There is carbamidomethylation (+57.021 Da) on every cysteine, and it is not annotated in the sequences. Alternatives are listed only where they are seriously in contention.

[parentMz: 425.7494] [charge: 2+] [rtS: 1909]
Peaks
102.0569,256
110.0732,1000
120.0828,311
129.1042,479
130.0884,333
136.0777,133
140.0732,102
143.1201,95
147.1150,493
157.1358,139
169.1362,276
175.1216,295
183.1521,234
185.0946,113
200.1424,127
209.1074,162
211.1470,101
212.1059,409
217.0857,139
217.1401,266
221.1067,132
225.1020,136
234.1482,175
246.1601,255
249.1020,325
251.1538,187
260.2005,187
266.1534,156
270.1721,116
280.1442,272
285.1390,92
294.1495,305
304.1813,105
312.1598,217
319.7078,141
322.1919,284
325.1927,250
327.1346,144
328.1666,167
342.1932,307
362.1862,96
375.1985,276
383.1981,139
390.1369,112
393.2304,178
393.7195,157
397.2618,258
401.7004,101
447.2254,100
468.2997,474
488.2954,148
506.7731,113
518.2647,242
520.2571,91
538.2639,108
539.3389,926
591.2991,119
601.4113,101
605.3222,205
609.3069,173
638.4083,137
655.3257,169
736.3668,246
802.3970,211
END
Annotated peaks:
immonium H: 110.07
y1-H2O: 129.10
y1-NH3: 130.09
y1: 147.12
a2: 185.09
y2: 260.20
y5 2+: 270.17
AAH internal: 280.14
b3-H2O: 294.15
b3: 312.16
y6 2+: 319.71
AHL internal: 322.19
b4: 383.20
AAHL internal: 393.23
y3: 397.26
y4: 468.30
y5: 539.34
b6: 591.30
y6: 638.41
Rank 1: (pyro)-QTVAAHLK (secure, 99%)
Calculated mass: 849.4709 Da | Precursor error: +15.7 ppm | Intensity explained: 43% | Bond coverage: 6 of 7 | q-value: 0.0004 | Precursor neutral mass: 849.484 Da | Order taken from the database: Q1-T2

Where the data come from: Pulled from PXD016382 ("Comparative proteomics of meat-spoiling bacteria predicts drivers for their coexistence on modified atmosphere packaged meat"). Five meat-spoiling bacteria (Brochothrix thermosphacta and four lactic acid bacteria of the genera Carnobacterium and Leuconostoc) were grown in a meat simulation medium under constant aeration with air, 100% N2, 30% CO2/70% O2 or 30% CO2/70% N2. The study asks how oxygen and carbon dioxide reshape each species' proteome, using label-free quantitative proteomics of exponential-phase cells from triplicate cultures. Conditions of this sample: material: bacterial cells; medium: meat simulation medium; time: exponential growth phase. Digestion protease: trypsin. Instrument: Q Exactive HF-X; fragmentation: HCD.